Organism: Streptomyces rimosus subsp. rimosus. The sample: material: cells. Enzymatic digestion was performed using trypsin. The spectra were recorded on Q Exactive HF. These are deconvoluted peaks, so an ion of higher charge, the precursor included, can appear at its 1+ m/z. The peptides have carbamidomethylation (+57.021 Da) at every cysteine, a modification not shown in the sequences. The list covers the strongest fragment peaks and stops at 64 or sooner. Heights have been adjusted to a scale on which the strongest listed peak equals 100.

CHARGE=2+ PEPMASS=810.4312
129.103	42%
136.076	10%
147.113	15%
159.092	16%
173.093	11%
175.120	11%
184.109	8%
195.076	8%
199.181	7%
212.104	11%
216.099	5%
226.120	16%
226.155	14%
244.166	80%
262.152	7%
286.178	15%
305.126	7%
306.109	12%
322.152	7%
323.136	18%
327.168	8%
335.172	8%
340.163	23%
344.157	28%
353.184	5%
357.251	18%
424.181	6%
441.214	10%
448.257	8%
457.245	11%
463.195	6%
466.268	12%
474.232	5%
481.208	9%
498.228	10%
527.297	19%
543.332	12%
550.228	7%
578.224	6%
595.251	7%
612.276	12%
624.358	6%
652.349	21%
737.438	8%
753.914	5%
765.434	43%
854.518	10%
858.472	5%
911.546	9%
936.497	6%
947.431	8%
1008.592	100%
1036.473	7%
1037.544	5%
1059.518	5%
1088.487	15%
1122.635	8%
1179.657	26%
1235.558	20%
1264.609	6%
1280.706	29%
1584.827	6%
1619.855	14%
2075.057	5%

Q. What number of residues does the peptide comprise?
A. 15 residues.

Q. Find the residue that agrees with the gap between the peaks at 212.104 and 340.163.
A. Spacing 128.059 -> glutamine (Q), residue mass 128.059.

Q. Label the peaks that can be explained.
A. y1-H2O at 129.103 | y1 at 147.113 | imm W at 159.092 | a2 at 184.109 | b2-NH3 at 195.076 | b2 at 212.104 | int. PQ at 226.120 | y2-H2O at 226.155 | y2 at 244.166 | b3-H2O at 322.152 | b3-NH3 at 323.136 | int. PQT at 327.168 | b3 at 340.163 | int. PGPT at 353.184 | y3 at 357.251 | b4-NH3 at 424.181 | b4 at 441.214 | int. PGPTL at 466.268 | b5-NH3 at 481.208 | b5 at 498.228 | y4 at 543.332 | b6-NH3 at 595.251 | b6 at 612.276 | int. PGPTLW at 652.349 | y7 at 854.518 | y8 at 911.546 | b10-NH3 at 947.431 | y9 at 1008.592 | b11-H2O at 1059.518 | y10 at 1122.635 | y11 at 1179.657 | y12 at 1280.706 | precursor at 1619.855

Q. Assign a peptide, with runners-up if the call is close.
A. NPQTGNPGPTLWLPK
Posterior probability: 99%

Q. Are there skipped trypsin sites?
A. There are none.